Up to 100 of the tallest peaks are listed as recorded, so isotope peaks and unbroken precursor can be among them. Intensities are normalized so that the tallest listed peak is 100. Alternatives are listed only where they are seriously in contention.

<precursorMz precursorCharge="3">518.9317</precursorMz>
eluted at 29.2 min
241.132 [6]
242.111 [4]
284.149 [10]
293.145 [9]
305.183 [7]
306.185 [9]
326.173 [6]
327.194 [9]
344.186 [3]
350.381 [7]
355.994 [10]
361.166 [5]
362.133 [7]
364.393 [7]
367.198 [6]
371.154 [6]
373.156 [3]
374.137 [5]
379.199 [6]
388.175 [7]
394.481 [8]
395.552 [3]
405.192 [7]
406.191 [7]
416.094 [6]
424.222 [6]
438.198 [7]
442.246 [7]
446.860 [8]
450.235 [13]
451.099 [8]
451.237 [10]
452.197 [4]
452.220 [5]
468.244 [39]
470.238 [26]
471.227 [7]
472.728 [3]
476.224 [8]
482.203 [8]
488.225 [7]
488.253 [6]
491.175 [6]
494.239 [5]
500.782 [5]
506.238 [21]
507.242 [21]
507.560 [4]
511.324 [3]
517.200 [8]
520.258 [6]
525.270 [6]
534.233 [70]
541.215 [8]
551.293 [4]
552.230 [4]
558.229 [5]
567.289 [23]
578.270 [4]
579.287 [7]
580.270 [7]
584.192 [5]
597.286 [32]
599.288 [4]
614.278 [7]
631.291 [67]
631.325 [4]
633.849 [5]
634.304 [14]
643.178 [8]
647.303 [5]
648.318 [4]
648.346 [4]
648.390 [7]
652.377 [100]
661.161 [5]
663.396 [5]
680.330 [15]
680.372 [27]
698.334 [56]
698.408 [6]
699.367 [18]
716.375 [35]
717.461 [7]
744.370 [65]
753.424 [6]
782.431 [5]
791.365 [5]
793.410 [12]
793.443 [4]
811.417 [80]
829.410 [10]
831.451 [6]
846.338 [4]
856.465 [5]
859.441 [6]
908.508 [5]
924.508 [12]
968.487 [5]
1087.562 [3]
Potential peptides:
  TRM(ox)EPIITEYSAK	very high, 99%
Theoretical neutral mass: 1553.7759 Da
Intensity explained: 53%
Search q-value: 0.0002
Protein: Apolipoprotein A-Ib (apoa1b, A0A8C9ZIM2)
Protein positions: 135-147
Neutral mass: 1553.773 Da
Residues whose order the peaks leave open: T1-M3, S11-K13
Labelled peaks: 305.183 y3+, 468.244 y4+, 597.286 y5+, 698.334 y6+, 811.417 y7+, 924.508 y8+, 405.192 b3+, 534.233 b4+, 631.291 b5+, 744.370 b6+, 450.235 y4-H2O+, 680.330 y6-H2O+, 793.410 y7-H2O+, 567.289 y10-NH3++, 241.132 b2-NH3+, 470.238 b4-CH4SO+, 517.200 b4-NH3+, 680.372 b6-CH4SO+, 506.238 a4+, 716.375 a6+, 374.137 int(M(ox)EP), 507.242 int(ITEY)

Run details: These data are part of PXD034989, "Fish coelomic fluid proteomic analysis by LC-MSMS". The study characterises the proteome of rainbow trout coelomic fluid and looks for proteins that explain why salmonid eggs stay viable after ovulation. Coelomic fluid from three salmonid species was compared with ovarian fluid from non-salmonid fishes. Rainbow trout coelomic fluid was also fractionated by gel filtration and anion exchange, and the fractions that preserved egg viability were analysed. Digest: trypsin. MS instrument: timsTOF Pro.